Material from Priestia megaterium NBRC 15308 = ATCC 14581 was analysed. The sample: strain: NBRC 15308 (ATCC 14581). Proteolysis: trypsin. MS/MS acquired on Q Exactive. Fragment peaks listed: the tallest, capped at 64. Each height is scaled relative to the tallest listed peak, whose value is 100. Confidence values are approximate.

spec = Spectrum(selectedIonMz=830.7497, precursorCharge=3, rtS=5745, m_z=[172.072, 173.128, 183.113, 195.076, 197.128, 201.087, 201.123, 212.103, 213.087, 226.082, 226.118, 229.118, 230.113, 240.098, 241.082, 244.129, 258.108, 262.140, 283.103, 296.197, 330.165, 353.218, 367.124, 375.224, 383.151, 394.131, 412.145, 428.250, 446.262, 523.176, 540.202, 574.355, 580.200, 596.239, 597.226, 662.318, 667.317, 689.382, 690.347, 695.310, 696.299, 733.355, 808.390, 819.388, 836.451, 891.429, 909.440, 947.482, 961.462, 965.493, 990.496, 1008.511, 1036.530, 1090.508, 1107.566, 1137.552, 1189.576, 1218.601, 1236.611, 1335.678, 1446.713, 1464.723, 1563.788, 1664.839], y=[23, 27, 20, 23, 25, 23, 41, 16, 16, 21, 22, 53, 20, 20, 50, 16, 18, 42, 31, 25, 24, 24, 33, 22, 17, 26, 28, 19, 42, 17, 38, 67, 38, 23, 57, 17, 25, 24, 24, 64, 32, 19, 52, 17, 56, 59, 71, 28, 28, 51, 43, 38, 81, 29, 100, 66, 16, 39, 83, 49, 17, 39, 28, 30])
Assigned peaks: 262.140 = y2 +DK, 375.224 = y3 +L, 446.262 = y4 +A, 574.355 = y5 +K, 689.382 = y6 +D, 836.451 = y7 +F, 965.493 = y8 +E, 1036.530 = y9 +A, 1107.566 = y10 +A, 1236.611 = y11 +E, 1335.678 = y12 +V, 1464.723 = y13 +E, 1563.788 = y14 +V, 1664.839 = y15 +T, 258.108 = b2 +QE, 244.129 = y2-H2O, 428.250 = y4-H2O, 947.482 = y8-H2O, 1218.601 = y11-H2O, 1446.713 = y13-H2O, 240.098 = b2-H2O, 241.082 = b2-NH3, 412.145 = b4-NH3, 540.202 = b5-NH3, 596.239 = b6-H2O, 597.226 = b6-NH3, 695.310 = b7-H2O, 696.299 = b7-NH3, 808.390 = b8-H2O, 909.440 = b9-H2O, 1008.511 = b10-H2O, 1137.552 = b11-H2O, 230.113 = a2, 172.072 = GN internal, 173.128 = TV-CO internal, 183.113 = TV-H2O internal, 201.087 = EA internal, 201.123 = TV internal, 229.118 = VE internal, 330.165 = TVE internal
Peptide call: QEGNQGVLTVEVEAAEFDKALDK (confidence 99%)
Chemical formula: C107H172N28O40 | Precursor error: -0.5 ppm | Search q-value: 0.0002 | Order not shown by the fragments: Q1-E2, G3-L8, D22-K23